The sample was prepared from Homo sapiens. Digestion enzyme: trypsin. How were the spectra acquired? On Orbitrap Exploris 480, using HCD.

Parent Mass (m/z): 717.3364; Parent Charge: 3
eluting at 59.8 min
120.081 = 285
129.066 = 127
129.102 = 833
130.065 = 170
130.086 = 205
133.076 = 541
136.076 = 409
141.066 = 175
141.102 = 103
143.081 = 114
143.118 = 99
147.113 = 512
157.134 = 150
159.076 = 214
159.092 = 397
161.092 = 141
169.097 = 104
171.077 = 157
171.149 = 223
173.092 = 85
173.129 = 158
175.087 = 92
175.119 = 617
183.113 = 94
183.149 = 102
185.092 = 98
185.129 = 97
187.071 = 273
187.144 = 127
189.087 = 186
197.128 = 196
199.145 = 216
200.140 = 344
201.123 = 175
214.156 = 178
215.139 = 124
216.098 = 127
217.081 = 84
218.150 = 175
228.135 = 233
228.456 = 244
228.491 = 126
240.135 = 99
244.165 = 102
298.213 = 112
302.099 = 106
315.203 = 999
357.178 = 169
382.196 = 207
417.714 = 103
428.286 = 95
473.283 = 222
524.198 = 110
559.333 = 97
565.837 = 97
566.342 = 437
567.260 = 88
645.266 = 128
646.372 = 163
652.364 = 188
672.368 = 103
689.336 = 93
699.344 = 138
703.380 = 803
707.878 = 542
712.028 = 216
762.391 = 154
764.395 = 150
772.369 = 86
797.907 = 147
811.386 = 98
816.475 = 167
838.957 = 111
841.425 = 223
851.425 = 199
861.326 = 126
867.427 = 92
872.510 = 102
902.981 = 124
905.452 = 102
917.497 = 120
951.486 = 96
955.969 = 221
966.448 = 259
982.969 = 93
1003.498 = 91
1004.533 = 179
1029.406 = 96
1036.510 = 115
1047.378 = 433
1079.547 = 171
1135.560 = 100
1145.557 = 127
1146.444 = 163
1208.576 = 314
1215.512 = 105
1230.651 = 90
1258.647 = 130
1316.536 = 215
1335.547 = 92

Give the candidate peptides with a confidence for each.
ADSEEERDDVSTLGSMLPAK (prob. 0.99)

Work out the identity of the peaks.
y1 (147.113); y2 (218.150); y3 (315.203); y4 (428.286); y5 (559.333); y6 (646.372); y7 (703.380); y8 (816.475); y9 (917.497); y10 (1004.533); b2 (187.071); b9 (1047.378); b9++ (524.198); b10 (1146.444); y1-H2O (129.102); y1-NH3 (130.086); y2-H2O (200.140); y2-NH3 (201.123); b12-H2O (1316.536); a2 (159.076)

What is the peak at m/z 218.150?
At m/z 218.150 the ion is y2, which denotes the last 2 residues (AK), charge 1+.

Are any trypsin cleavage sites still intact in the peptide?
Number missed: 1, directly after R7.

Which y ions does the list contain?
y1, y2, y3, y4, y5, y6, y7, y8, y9 and y10.

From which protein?
Polyhomeotic-like protein 1 (PHC1, P78364), residues 643 to 662.